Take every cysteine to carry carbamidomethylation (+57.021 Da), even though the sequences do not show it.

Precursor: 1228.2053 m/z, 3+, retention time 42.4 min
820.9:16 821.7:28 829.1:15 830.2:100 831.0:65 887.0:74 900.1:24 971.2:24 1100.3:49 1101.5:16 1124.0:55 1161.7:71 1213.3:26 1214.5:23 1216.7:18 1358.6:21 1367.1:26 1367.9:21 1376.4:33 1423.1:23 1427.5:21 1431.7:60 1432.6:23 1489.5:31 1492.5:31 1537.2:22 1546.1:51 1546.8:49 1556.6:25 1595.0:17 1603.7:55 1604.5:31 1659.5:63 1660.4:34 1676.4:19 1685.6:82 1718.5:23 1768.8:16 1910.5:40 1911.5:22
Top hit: AEIYDNDEGTEYHEEDIPADYLEAAEEWHTK 99%
PTMs: none
Molecular formula: C161H224N38O62
Monoisotopic mass: 3681.5543 Da
Intensity explained: 68%
Bond coverage: 18 of 30
Source protein: Elongation factor G (fusA, A0A2T5IP98)
Position in protein: 184-214
Neutral mass: 3681.594 Da
Annotation: 829.1: y6, 830.2: y14^2, 887.0: y15^2, 900.1: y7, 971.2: y8, 1100.3: y9, 1213.3: y10, 1214.5: y10 M+1, 1367.1: y23^2, 1376.4: y11, 1427.5: b25^2, 1431.7: y24^2, 1489.5: y25^2, 1492.5: b26^2, 1546.1: y26^2, 1556.6: b27^2, 1595.0: y27-17^2 or y27-18^2, 1603.7: y27^2, 1659.5: y14, 1660.4: y14 M+1, 1676.4: y28-17^2 or y28-18^2, 1685.6: y28^2, 1718.5: b29^2, 1768.8: b30^2, 1910.5: b16, 1911.5: b16 M+1

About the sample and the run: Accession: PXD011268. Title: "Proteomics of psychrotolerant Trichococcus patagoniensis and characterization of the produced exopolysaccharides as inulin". Species of origin: Trichococcus patagoniensis. Sample details: strain: DSM 18806T; material: cells; treatment: growth at 0 °C; extract: French press lysate, in-gel tryptic digest; fraction: gel slice b. The digesting enzyme was trypsin. The measurements used LTQ Orbitrap as the mass spectrometer and CID for fragmentation. Expect fragment mass errors of up to 0.5 m/z.